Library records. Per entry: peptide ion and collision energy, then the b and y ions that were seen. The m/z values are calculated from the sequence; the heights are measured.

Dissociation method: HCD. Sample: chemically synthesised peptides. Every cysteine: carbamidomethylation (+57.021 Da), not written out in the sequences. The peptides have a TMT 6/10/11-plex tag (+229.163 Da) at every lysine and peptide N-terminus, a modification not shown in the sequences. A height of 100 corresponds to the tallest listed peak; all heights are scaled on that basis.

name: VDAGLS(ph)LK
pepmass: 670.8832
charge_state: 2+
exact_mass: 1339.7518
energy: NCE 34
ions:
  - mz: 376.276
    y: 100
    ann: "y1"
  - mz: 444.266
    y: 83
    ann: "b2"
  - mz: 489.360
    y: 39
    ann: "y2"
  - mz: 329.239
    y: 38
    ann: "b1"
  - mz: 572.324
    y: 22
    ann: "b4"
  - mz: 685.408
    y: 19
    ann: "b5"
  - mz: 515.303
    y: 16
    ann: "b3"

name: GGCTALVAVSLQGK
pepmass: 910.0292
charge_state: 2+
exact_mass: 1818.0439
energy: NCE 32
ions:
  - mz: 888.481
    y: 100
    ann: "b7"
  - mz: 789.413
    y: 91
    ann: "b6"
  - mz: 761.472
    y: 81
    ann: "y5"
  - mz: 931.577
    y: 80
    ann: "y7"
  - mz: 959.518
    y: 69
    ann: "b8"
  - mz: 433.297
    y: 65
    ann: "y2"
  - mz: 676.329
    y: 61
    ann: "b5"
  - mz: 1058.587
    y: 51
    ann: "b9"
  - mz: 1030.646
    y: 45
    ann: "y8"
  - mz: 561.356
    y: 44
    ann: "y3"
  - mz: 860.540
    y: 43
    ann: "y6"
  - mz: 376.276
    y: 31
    ann: "y1"
  - mz: 605.291
    y: 28
    ann: "b4"
  - mz: 674.440
    y: 25
    ann: "y4"
  - mz: 1143.730
    y: 22
    ann: "y9"
  - mz: 1145.619
    y: 21
    ann: "b10"
  - mz: 504.244
    y: 18
    ann: "b3"
  - mz: 1386.761
    y: 14
    ann: "b12"
  - mz: 1214.767
    y: 12
    ann: "y10"
  - mz: 287.192
    y: 11
    ann: "b1"
  - mz: 344.213
    y: 8
    ann: "b2"
  - mz: 1315.815
    y: 7
    ann: "y11"
  - mz: 1258.703
    y: 6
    ann: "b11"
  - mz: 1443.783
    y: 5
    ann: "b13"
  - mz: 1475.845
    y: 4
    ann: "y12"
  - mz: 1532.867
    y: 4
    ann: "y13"
  - mz: 572.369
    y: 3
    ann: "y9++"

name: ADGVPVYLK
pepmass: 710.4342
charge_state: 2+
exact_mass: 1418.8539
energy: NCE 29
ions:
  - mz: 848.544
    y: 100
    ann: "y5"
  - mz: 572.324
    y: 83
    ann: "b4"
  - mz: 416.234
    y: 33
    ann: "b2"
  - mz: 1004.634
    y: 28
    ann: "y7"
  - mz: 376.276
    y: 19
    ann: "y1"
  - mz: 473.256
    y: 13
    ann: "b3"
  - mz: 652.423
    y: 13
    ann: "y3"
  - mz: 489.360
    y: 11
    ann: "y2"
  - mz: 768.445
    y: 10
    ann: "b6"
  - mz: 1044.593
    y: 10
    ann: "b8"
  - mz: 1119.661
    y: 9
    ann: "y8"
  - mz: 301.207
    y: 8
    ann: "b1"
  - mz: 931.509
    y: 8
    ann: "b7"
  - mz: 669.377
    y: 3
    ann: "b5"
  - mz: 751.492
    y: 3
    ann: "y4"
  - mz: 947.613
    y: 3
    ann: "y6"
  - mz: 424.776
    y: 2
    ann: "y5++"